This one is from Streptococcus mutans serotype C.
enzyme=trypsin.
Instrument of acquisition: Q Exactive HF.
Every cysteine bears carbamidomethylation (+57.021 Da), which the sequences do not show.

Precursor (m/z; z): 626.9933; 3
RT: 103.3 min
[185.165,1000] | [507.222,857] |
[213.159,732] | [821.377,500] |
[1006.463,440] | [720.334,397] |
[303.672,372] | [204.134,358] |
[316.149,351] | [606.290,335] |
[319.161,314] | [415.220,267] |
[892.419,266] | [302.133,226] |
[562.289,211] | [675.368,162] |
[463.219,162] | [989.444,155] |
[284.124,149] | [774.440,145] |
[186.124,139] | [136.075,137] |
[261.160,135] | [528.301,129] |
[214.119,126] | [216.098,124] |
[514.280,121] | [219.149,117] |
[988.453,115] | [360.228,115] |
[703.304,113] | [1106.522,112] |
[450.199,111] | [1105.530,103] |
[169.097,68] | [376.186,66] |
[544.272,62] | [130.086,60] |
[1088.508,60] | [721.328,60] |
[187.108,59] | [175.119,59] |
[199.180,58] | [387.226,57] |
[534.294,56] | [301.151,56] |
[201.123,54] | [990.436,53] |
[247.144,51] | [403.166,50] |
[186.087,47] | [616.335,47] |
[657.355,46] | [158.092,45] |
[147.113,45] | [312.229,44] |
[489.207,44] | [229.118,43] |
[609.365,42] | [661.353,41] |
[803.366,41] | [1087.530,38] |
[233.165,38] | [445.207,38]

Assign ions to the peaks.
| m/z | ion |
|---|---|
| 147.113 | y1 |
| 204.134 | y2 |
| 319.161 | y3 |
| 450.199 | y4 |
| 507.222 | y5 |
| 606.290 | y6 |
| 720.334 | y7 |
| 821.377 | y8 |
| 892.419 | y9 |
| 1006.463 | y10 |
| 1105.530 | y11 |
| 213.159 | b2 |
| 312.229 | b3 |
| 774.440 | b7 |
| 130.086 | y1-NH3 |
| 186.124 | y2-H2O |
| 187.108 | y2-NH3 |
| 301.151 | y3-H2O |
| 302.133 | y3-NH3 |
| 489.207 | y5-H2O |
| 703.304 | y7-NH3 |
| 803.366 | y8-H2O |
| 988.453 | y10-H2O |
| 1088.508 | y11-NH3 |
| 609.365 | b6-H2O |
| 185.165 | a2 |
| 158.092 | int(NA-CO) |
| 186.087 | int(NA) |
| 201.123 | int(DL-CO) |
| 214.119 | int(VN) |
| 216.098 | int(TN) |
| 219.149 | int(FV-CO) |
| 229.118 | int(DL) |
| 233.165 | int(LF-CO) |
| 247.144 | int(FV) |
| 261.160 | int(LF) |
| 316.149 | int(SDL) |
| 360.228 | int(LFV) |
| 376.186 | int(DLF) |
| 403.166 | int(VGMD) |
| 415.220 | int(LVSD) |
| 463.219 | int(SDLF) |

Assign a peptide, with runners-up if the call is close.
VLVSDLFVNATNVGMDGK
Probability: 99%
Alternative assignments: none

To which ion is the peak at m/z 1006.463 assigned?
The peak at m/z 1006.463 is y10: the last 10 residues (NATNVGMDGK), charge 1+.

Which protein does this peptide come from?
Shikimate dehydrogenase (NADP(+)) (aroE, Q8DUW3), residues 194 to 211.